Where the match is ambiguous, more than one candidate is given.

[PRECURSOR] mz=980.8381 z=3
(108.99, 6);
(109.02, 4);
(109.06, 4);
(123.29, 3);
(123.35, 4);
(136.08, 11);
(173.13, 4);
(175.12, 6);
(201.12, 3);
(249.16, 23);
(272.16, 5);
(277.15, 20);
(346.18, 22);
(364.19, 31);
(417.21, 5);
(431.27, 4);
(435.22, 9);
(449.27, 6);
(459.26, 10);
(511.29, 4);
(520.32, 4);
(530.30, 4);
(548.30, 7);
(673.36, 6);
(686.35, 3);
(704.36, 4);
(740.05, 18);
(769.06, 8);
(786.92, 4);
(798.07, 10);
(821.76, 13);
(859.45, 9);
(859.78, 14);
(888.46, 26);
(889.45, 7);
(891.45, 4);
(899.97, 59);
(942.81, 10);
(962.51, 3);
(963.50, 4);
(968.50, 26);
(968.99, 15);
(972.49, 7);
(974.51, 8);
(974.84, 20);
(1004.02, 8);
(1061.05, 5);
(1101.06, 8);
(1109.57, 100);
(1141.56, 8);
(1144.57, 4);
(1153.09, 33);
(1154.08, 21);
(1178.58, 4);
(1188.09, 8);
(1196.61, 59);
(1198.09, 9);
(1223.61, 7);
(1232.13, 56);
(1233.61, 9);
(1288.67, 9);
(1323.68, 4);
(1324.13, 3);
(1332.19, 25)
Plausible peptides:
1) LYSIASSPNAHPEEVHLCVGAVRYTAR (prob. 90%)
Modifications: none | Molecular formula: C129H202N38O39S | Calculated mass: 2939.4712 Da | Precursor error: +7.2 ppm | Matched intensity: 27% | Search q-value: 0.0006 | Measured neutral mass: 2939.492 Da
Peaks accounted for:
- 175.12: y1+ +R
- 673.36: y12++
- 968.99: y17++
- 277.15: b2+ +LY
- 364.19: b3+ +S
- 1141.56: b11+
- 891.45: y16-H2O++
- 1101.06: y20-H2O++
- 1144.57: y21-H2O++
- 1188.09: y22-H2O++
- 1223.61: y23-H2O++
- 1323.68: y25-H2O++
- 346.18: b3-H2O+
- 459.26: b4-H2O+
- 530.30: b5-H2O+
- 704.36: b7-H2O+
- 249.16: a2+
- 974.84: precursor-H2O+++
- 272.16: int(SIA)
- 435.22: int(YSIA)
- 136.08: Y immonium

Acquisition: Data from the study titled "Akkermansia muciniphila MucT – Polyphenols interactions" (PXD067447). Sample from Akkermansia muciniphila ATCC BAA-835. Experimental condition: strain: MucT (ATCC BAA-835); material: cells; medium: basal medium; treatment: vehicle control; time: 21 h. The protease used was trypsin. Spectra were acquired by HCD fragmentation; the instrument was Orbitrap Exploris 480.